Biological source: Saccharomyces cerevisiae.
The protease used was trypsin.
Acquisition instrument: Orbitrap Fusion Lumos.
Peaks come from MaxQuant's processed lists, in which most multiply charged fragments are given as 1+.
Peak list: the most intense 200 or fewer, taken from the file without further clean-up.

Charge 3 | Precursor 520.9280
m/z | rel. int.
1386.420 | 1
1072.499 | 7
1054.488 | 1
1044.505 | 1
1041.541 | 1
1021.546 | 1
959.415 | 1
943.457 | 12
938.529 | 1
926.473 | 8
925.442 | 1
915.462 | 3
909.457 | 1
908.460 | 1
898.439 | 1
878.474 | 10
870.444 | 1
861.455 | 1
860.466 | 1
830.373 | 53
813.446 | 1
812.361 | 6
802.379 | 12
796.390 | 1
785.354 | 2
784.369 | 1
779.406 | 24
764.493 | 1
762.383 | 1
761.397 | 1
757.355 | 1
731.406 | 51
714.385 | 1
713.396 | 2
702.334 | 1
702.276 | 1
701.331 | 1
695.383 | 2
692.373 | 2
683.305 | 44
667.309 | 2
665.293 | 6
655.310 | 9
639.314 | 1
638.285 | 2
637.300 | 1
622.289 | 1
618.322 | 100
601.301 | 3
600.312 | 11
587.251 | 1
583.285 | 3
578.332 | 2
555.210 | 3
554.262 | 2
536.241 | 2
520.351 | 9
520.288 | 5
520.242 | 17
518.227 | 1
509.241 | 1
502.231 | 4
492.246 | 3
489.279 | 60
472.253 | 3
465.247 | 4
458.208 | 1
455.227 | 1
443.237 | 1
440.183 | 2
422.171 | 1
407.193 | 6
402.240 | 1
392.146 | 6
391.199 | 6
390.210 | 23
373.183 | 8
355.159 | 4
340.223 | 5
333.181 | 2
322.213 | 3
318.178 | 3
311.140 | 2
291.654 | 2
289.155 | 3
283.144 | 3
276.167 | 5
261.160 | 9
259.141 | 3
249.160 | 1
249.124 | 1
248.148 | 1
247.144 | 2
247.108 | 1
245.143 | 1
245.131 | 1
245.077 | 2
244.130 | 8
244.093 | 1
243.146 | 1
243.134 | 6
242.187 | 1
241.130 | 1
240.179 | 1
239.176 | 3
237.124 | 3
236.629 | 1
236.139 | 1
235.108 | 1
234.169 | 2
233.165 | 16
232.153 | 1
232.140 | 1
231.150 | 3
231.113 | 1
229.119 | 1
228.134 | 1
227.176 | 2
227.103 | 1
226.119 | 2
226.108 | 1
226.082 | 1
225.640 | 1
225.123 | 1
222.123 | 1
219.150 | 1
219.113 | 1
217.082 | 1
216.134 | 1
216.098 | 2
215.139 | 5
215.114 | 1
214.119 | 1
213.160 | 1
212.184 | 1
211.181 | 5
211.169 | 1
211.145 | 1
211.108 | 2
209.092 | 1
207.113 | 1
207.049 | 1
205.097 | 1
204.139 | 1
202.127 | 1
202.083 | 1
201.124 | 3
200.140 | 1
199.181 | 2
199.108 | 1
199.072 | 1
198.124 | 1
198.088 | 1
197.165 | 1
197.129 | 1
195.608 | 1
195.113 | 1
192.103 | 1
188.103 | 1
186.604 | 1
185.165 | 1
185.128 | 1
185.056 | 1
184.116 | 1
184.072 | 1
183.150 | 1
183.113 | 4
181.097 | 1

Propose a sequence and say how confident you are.
KDEFYFLEVNTR (prob. 99%)

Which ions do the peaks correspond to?
| m/z | ion |
|---|---|
| 618.32 | y5 |
| 489.28 | y4 |
| 830.37 | b6 |
| 731.41 | y6 |
| 683.31 | b5 |
| 390.21 | y3 |
| 233.17 | int FL-CO |
| 943.46 | b7 |
| 802.38 | a6 |
| 600.31 | y5-H2O |
| 878.47 | y7 |
| 655.31 | a5 |
| 261.16 | int FL |
| 244.13 | b2 |
| 373.18 | y3-NH3 |
| 1072.50 | b8 |
| 665.29 | b5-H2O |
| 812.36 | b6-H2O |
| 243.13 | int LE |
| 392.15 | int DEF |
| 276.17 | y2 |
| 215.14 | int LE-CO |
| 355.16 | b3-H2O |
| 502.23 | b4-H2O |
| 915.46 | a7 |
| 555.21 | int DEFY |
| 283.14 | int FY-CO |
| 601.30 | y5-NH3 |
| 201.12 | int EV-CO |
| 259.14 | y2-NH3 |
| 472.25 | y4-NH3 |
| 713.40 | y6-H2O |
| 226.12 | b2-H2O |
| 311.14 | int FY |
| 245.08 | int DE |
| 234.17 | int FL-CO isotope |
| 440.18 | int EFY |
| 216.10 | int NT |
| 211.11 | int EV-H2O |
| 229.12 | int EV |
| 458.21 | int FYF |
| 714.39 | y6-NH3 |
| 925.44 | b7-H2O |
| 422.17 | int EFY-H2O |
| 245.14 | y4++ |
| 214.12 | int VN |
| 188.10 | int NT-CO |
| 587.25 | int EFYF |
| 227.10 | b2-NH3 |
| 860.47 | y7-H2O |
| 1054.49 | b8-H2O |
| 1044.51 | a8 |
| 236.63 | y4-NH3++ |
| 198.09 | int NT-H2O |
| 1041.54 | y8 |
| 861.46 | y7-NH3 |
| 245.13 | b2 isotope |
| 217.08 | int DE-CO |
| 186.60 | y3-H2O++ |
| 202.13 | int EV-CO isotope |
| 216.13 | a2 |
| 236.14 | y4-H2O++ |
| 225.12 | int LE-H2O |
| 195.61 | y3++ |

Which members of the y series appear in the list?
y2, y3, y4, y5, y6, y7 and y8.

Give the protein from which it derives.
Urea amidolyase (DUR1,2, P32528), residues 912 to 923.

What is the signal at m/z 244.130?
The peak at m/z 244.130 belongs to b2, i.e. the first 2 residues (KD), charge 1+.